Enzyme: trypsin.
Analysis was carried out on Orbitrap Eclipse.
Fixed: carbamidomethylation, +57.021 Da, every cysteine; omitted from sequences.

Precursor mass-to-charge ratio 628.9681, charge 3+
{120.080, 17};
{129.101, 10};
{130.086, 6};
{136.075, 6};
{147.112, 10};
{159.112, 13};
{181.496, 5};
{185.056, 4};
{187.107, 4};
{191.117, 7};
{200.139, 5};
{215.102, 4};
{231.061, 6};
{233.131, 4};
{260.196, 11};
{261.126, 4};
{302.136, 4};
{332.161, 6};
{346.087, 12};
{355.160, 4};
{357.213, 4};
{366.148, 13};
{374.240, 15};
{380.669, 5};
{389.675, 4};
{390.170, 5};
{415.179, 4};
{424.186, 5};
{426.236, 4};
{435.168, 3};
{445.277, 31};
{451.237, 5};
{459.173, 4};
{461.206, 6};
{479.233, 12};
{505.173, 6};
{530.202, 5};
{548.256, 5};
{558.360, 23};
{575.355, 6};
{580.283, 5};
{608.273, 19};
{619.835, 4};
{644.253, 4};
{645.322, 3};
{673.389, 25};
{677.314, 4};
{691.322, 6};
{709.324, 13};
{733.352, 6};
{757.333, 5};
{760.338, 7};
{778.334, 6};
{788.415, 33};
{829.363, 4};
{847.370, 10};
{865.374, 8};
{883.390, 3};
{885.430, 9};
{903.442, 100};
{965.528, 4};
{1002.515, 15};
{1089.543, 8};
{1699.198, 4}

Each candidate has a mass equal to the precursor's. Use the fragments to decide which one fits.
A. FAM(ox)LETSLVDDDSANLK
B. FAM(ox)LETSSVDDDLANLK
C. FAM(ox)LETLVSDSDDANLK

Option B. Matched b and y ion counts: 9 for A, 15 for B and 8 for C.

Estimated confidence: high
Interpreted peaks: 903.44 -> y8 | 788.42 -> y7 | 445.28 -> y4 | 673.39 -> y6 | 558.36 -> y5 | 608.27 -> b5 | 120.08 -> immonium F | 1002.52 -> y9 | 374.24 -> y3 | 709.32 -> b6 | 159.11 -> int(SV-CO) | 366.15 -> b3 | 346.09 -> int(DDD) | 479.23 -> b4 | 260.20 -> y2 | 129.10 -> y1-H2O | 147.11 -> y1 | 885.43 -> y8-H2O | 865.37 -> b8-H2O | 1089.54 -> y10 | 191.12 -> a2 | 332.16 -> int(AM(ox)L) | 130.09 -> y1-NH3 | 461.21 -> int(AM(ox)LE) | 231.06 -> int(DD) | 580.28 -> y11-NH3 2+ | 451.24 -> a4 | 390.17 -> int(M(ox)LE) | 233.13 -> int(M(ox)L-CO) | 357.21 -> y3-NH3 | 187.11 -> int(SV) | 215.10 -> int(VD) | 459.17 -> int(DDDL) | 302.14 -> int(SVD) | 261.13 -> int(M(ox)L) | 883.39 -> b8 | 645.32 -> b6-CH4SO